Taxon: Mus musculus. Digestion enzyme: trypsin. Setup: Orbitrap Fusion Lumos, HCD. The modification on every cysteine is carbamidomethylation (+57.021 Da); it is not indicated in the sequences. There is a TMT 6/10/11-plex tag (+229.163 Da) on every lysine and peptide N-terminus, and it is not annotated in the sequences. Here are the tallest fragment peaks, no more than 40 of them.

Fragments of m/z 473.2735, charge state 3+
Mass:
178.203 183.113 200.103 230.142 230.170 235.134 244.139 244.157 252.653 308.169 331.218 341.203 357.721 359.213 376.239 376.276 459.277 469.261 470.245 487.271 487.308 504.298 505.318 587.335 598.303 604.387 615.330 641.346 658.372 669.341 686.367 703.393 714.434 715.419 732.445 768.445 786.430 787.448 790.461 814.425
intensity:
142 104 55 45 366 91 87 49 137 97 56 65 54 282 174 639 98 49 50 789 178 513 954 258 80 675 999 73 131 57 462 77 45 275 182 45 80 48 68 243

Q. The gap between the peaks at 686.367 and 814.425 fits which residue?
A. The separation is 128.058, consistent with glutamine (Q) at residue mass 128.059.

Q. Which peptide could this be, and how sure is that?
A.
1. EQQAQVEK [99%]

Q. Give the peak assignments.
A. 376.276 y1, 505.318 y2, 604.387 y3, 732.445 y4, 359.213 b1, 487.271 b2, 615.330 b3, 686.367 b4, 814.425 b5, 487.308 y2-18, 244.157 y2-18^2+, 714.434 y4-18, 715.419 y4-17, 357.721 y4-18^2+, 469.261 b2-18, 470.245 b2-17, 598.303 b3-17, 669.341 b4-17, 331.218 a1, 459.277 a2, 587.335 a3, 658.372 a4, 786.430 a5, 200.103 internal-QA, 230.170 cleaved tag

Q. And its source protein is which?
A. Splicing factor 3B subunit 2 (Sf3b2, Q3UJB0), residues 833 to 840.

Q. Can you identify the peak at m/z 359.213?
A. The peak at m/z 359.213 is b1: the first residue (E), charge 1+.